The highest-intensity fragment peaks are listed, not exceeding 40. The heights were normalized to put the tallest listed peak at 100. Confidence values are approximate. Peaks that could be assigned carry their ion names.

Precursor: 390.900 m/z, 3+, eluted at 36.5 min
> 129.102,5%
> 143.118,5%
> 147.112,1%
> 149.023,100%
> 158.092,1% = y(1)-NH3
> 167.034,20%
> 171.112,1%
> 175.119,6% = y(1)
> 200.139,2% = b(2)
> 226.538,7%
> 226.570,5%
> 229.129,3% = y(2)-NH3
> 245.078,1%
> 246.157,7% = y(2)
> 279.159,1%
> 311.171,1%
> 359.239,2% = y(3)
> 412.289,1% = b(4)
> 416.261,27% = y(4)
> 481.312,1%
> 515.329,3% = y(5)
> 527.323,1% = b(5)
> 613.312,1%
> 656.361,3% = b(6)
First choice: AKLVDEVGIAR
P(correct): 0.99
Modifications: none
Formula: C51H91N15O16
Bond coverage: 8 of 10
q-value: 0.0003
Observed mass: 1169.678 Da
Residues the ladder does not order: A1-K2, L3-V4

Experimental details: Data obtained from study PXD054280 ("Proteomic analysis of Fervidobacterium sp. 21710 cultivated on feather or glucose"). The sample: organism: Fervidobacterium sp; strain: DSM 21710; genome: CP126500. The peptides result from digestion with trypsin. Mass spectrometer used: Orbitrap Exploris 480.